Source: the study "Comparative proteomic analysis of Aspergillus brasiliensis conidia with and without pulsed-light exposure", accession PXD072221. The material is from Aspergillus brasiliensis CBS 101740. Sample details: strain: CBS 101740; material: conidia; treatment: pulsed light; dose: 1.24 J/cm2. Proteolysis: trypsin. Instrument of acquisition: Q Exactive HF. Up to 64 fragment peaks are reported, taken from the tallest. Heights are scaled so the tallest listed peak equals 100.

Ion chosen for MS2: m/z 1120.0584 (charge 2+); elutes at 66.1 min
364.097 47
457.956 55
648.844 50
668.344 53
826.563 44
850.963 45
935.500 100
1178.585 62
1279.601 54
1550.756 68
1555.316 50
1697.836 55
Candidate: IKGQDFAEATNEPGLAFAFGR (0.90)
Formula: C101H151N27O31
Bond coverage: 4 of 20
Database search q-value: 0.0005
From protein: saccharopepsin (ASPBRDRAFT_203769, A0A1L9UWL2)
Residues: 167-187
Protein's organism: Aspergillus brasiliensis
Measured neutral mass: 2238.102 Da
What each peak is:
668.344  y6
935.500  y9
1178.585  y11
1550.756  y15